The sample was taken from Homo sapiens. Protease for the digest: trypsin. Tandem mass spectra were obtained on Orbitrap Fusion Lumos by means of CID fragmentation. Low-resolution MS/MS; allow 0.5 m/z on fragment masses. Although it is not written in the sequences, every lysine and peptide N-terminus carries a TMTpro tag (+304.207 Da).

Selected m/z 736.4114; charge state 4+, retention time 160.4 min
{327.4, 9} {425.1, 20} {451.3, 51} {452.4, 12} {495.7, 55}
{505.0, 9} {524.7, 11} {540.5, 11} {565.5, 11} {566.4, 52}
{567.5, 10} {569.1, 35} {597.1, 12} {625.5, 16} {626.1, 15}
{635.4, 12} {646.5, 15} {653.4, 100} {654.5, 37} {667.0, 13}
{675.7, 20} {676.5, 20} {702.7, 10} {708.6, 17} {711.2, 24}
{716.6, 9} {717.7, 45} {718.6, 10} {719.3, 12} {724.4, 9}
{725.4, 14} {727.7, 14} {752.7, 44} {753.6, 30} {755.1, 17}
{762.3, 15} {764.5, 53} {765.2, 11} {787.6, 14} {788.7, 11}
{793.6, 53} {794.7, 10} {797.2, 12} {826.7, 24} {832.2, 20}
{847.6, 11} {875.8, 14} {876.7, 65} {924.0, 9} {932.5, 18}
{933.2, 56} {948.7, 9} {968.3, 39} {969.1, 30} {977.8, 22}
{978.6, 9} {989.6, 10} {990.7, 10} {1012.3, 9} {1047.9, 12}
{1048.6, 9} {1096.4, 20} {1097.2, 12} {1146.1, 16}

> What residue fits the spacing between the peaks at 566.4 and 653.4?
The observed gap, 87.0, agrees with the residue mass of serine (S), 87.0.

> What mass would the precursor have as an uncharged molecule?
2941.616 Da = 4 × (m/z − 1.00728).

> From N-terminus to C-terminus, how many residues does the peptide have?
Number of residues: 21.

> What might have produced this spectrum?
{"QITDNIFLTTAEVIAQQVSDK": 0.99}

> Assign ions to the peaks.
[(653.4, "y(3)"), (566.4, "y(2)"), (451.3, "y(1)"), (717.7, "b(10)-18^2+"), (752.7, "y(4)"), (968.3, "b(15)^2+"), (654.5, "y(3) isotope"), (711.2, "y(10)^2+"), (826.7, "b(12)^2+"), (977.8, "y(15)^2+"), (1096.4, "b(17)^2+"), (646.5, "y(9)^2+"), (597.1, "y(8)^2+"), (797.2, "y(12)^2+"), (452.4, "y(1) isotope"), (635.4, "y(3)-18"), (540.5, "y(7)^2+"), (847.6, "y(13)^2+"), (989.6, "b(6)"), (567.5, "y(2) isotope"), (505.0, "y(6)^2+"), (327.4, "y(3)^2+")]

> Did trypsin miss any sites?
None were missed.